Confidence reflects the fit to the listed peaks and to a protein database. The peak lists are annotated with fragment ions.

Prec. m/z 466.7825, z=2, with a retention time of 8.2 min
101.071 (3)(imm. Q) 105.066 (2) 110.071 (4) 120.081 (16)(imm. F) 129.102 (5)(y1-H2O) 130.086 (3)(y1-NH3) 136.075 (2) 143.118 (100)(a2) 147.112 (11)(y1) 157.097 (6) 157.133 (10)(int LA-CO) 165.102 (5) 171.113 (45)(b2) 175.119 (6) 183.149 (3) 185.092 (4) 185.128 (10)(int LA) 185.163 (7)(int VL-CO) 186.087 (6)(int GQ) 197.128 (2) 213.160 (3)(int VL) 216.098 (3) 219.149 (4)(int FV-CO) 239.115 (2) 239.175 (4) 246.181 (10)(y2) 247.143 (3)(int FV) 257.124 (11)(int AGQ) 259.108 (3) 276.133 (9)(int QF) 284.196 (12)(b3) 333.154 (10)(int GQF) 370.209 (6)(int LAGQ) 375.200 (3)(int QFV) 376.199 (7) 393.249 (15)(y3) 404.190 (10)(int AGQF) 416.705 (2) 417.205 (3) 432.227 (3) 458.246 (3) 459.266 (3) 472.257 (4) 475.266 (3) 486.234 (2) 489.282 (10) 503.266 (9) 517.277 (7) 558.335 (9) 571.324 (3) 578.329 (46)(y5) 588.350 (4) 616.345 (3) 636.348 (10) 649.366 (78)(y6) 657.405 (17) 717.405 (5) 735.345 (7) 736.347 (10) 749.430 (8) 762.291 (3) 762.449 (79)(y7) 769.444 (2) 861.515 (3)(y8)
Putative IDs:
- AVLAGQFVK | 99%
PTMs: none
Monoisotopic mass: 931.5491 Da
Mass error: +1.4 ppm
Share of listed intensity explained: 74%
Bonds covered: 7 of 8
Order not shown by the fragments: G5-Q6

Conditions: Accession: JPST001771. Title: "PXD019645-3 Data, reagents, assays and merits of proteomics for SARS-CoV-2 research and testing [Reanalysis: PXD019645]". Sample conditions: material: cells. Protease used: trypsin. Tandem mass spectra were obtained on Orbitrap Fusion Lumos.